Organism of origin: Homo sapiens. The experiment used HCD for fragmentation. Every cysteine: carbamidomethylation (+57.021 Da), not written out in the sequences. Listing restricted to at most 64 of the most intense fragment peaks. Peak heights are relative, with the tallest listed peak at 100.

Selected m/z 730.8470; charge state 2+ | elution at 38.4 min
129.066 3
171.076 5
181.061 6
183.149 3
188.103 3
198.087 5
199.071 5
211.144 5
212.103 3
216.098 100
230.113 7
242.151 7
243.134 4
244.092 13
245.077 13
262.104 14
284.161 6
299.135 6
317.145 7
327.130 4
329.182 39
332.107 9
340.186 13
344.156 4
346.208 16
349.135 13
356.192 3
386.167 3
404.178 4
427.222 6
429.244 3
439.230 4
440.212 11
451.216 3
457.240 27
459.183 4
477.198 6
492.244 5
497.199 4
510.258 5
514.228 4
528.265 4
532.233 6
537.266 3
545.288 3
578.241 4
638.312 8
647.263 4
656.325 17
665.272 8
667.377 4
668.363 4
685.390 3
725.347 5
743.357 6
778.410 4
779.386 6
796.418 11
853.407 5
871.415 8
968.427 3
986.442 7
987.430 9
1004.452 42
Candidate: TNLQPLESTQSQD (99%)
PTMs: none
Formula: C59H97N17O26
Theoretical neutral mass: 1459.6791 Da
Precursor error: +0.3 ppm
Cleavages seen: 9 of 12
Protein: DNA replication complex GINS protein PSF2 (GINS2, Q9Y248)
Measured neutral mass: 1459.679 Da
Order not fixed by the main ion series: T1-N2, P5-L6, Q12-D13
Annotated peaks: internal-PL-CO (183.149) | a2 (188.103) | b2-H2O (198.087) | b2-NH3 (199.071) | internal-PL (211.144) | internal-TQ-H2O (212.103) | b2 (216.098) | internal-TQ (230.113) | internal-LQ (242.151) | internal-LE (243.134) | y2-H2O (244.092) | y2-NH3 (245.077) | y2 (262.104) | internal-STQ-H2O (299.135) | internal-STQ (317.145) | b3 (329.182) | y3-NH3 (332.107) | internal-PLE (340.186) | internal-QSQ (344.156) | y3 (349.135) | internal-NLQ (356.192) | internal-STQS (404.178) | internal-PLES (427.222) | a4 (429.244) | b4-H2O (439.230) | b4-NH3 (440.212) | b4 (457.240) | y4-H2O (459.183) | y4 (477.198) | internal-PLEST (528.265) | b5-NH3 (537.266) | y5 (578.241) | y6-H2O (647.263) | internal-PLESTQ (656.325) | y6 (665.272) | b6 (667.377) | b7-H2O (778.410) | b7-NH3 (779.386) | b7 (796.418) | y9-H2O (986.442) | y9-NH3 (987.430) | y9 (1004.452)